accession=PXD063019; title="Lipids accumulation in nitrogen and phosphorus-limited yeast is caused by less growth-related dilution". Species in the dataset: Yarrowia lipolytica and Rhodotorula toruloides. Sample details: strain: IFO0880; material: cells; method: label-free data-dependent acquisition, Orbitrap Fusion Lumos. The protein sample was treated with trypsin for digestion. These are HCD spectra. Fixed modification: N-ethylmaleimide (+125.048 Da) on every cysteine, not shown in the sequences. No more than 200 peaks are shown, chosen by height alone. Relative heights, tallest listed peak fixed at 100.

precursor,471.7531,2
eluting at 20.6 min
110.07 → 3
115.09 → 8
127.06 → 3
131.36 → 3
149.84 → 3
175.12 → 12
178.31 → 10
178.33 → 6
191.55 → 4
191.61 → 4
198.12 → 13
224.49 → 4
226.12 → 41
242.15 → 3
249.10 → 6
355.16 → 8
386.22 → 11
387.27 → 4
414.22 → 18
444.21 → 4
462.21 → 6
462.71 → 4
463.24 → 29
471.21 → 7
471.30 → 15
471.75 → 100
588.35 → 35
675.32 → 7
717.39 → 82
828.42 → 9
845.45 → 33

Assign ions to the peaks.
y1 +R at 175.12 | y3 +IV at 387.27 | y6 +GGS at 588.35 | y7 +E at 717.39 | y8 +Q at 845.45 | b2 +PQ at 226.12 | b3 +E at 355.16 | y8-NH3 at 828.42 | y8-H2O(2+) at 414.22 | a2 at 198.12 | precursor-NH3(2+) at 463.24 | precursor(2+) at 471.75

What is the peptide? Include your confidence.
PQEGGSIVR
Chance of being right: 99%

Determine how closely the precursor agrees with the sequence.
Computed m/z 471.7538, giving -1.5 ppm error.

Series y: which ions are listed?
y1, y3, y6, y7 and y8.